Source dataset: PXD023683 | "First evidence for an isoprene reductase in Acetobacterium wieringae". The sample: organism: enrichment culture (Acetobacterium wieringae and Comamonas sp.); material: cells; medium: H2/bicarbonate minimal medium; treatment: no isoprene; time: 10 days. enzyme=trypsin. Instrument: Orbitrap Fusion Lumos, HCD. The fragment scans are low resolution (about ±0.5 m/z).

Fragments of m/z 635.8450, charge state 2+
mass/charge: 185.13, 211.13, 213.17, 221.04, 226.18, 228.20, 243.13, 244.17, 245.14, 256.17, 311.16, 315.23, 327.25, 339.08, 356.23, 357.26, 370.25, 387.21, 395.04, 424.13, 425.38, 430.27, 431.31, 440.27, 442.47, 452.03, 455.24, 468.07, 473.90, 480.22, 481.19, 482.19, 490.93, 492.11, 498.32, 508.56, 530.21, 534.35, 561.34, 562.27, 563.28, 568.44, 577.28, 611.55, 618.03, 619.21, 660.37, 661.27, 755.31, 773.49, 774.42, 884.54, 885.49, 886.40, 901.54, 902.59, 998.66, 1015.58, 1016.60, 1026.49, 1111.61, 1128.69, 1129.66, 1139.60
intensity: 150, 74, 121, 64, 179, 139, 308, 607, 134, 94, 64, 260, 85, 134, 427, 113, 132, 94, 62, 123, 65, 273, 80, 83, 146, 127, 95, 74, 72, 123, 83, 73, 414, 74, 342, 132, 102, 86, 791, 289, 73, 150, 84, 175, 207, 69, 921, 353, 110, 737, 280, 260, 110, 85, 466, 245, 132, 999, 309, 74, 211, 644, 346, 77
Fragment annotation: 244.17 [y2], 315.23 [y3], 430.27 [y4], 561.34 [y5], 660.37 [y6], 773.49 [y7], 387.21 [y7++], 901.54 [y8], 1015.58 [y9], 508.56 [y9++], 1128.69 [y10], 256.17 [b2], 370.25 [b3], 498.32 [b4], 611.55 [b5], 226.18 [y2-H2O], 884.54 [y8-NH3], 442.47 [y8-H2O++], 1111.61 [y10-NH3], 480.22 [b4-H2O], 228.20 [a2], 431.31 [y4 iso1], 562.27 [y5 iso1], 661.27 [y6 iso1], 774.42 [y7 iso1], 885.49 [y8-NH3 iso1], 902.59 [y8 iso1], 1016.60 [y9 iso1], 1129.66 [y10 iso1]
Best candidate: (+43.01)-VLNQLVMDAPK - moderate, 80%; else something else - very low, 20%
Neutral mass: 1269.675 Da